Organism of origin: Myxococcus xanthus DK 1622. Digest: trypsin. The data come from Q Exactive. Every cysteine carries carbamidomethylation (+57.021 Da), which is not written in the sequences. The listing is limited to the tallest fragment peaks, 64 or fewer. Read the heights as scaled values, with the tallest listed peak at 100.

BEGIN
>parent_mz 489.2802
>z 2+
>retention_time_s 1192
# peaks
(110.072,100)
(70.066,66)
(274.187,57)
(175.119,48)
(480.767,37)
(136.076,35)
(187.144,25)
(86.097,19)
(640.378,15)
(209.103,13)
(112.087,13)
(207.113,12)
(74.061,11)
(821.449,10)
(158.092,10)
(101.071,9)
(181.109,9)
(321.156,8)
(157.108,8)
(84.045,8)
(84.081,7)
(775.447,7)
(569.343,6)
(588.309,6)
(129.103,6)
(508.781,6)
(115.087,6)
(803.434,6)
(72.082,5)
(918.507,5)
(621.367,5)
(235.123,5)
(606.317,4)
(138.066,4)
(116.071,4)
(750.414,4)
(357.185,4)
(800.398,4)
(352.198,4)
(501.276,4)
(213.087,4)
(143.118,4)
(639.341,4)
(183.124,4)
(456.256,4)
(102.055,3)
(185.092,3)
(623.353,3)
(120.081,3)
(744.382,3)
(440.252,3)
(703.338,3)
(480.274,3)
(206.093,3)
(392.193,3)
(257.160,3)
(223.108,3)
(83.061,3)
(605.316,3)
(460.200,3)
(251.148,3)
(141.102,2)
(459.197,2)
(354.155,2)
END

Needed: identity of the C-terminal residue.
R, arginine.

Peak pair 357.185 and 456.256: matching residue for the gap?
Measured gap 99.071 versus residue mass 99.068: a match to valine (V).

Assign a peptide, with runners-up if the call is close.
- RAEVLAYR, 99%

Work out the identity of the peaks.
72.082,immonium V
84.045,immonium E-H2O
86.097,immonium L/I
102.055,immonium E
112.087,immonium R-NH3
136.076,immonium Y
157.108,y1-H2O
158.092,y1-NH3
175.119,y1
321.156,y2-NH3
357.185,b3
392.193,y3-NH3
456.256,b4
480.274,precursor-H2O++
480.767,precursor-NH3++
569.343,b5
621.367,y5
623.353,b6-NH3
640.378,b6
750.414,y6
775.447,a7
803.434,b7
821.449,y7

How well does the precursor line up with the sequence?
The mass error is +0.4 ppm, as the calculated m/z is 489.2800.

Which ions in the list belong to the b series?
b3, b4, b5, b6 and b7.

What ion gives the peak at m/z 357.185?
The m/z 357.185 peak is b3, meaning the first 3 residues (RAE), charge 1+.

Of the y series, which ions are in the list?
y1, y5, y6 and y7.